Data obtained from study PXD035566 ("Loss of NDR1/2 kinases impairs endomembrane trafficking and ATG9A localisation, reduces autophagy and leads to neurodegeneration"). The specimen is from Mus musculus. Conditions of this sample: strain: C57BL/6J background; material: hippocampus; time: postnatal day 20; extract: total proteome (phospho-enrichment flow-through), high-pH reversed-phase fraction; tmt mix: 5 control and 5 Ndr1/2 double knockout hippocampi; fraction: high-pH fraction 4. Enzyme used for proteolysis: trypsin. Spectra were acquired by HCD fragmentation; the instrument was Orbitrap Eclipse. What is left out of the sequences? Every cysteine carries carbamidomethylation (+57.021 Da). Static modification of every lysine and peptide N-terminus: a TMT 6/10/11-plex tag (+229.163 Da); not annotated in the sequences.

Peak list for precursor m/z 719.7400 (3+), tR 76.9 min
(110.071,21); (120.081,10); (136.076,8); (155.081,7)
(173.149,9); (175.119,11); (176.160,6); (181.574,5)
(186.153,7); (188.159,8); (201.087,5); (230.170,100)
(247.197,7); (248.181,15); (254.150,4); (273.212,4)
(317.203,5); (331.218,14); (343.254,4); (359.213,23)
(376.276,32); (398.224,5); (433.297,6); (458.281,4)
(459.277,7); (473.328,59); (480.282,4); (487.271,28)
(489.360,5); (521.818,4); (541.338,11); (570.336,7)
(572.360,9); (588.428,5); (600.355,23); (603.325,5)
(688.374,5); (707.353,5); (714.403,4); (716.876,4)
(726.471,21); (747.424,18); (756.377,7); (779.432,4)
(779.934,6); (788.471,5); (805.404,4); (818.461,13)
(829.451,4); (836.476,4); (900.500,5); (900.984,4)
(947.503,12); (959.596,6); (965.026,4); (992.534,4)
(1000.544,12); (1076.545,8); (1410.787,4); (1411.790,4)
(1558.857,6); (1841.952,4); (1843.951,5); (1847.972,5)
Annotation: 376.276: y1+, 473.328: y2+, 726.471: y5+, 541.338: y9++, 1410.787: y12+, 779.432: y13++, 359.213: b1+, 487.271: b2+, 600.355: b3+, 747.424: b4+, 818.461: b5+, 947.503: b6+, 1076.545: b7+, 331.218: a1+, 459.277: a2+, 572.360: a3+, 155.081: int. PG, 201.087: int. AE, 254.150: int. PGV, 120.081: immonium F, 230.170: tag ion, 779.934: y13++ isotope, 1411.790: y12+ isotope
Peptide call: EQLFAEEAGARPGVPK - near certain
Matched intensity: 63%; Bonds covered: 10 of 15; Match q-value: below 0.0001; Protein: von Willebrand factor A domain-containing protein 1 (Vwa1, Q8R2Z5); Species: Mus musculus; Observed mass: 2156.198 Da; Stretches of unproven order: A8-R11, P12-V14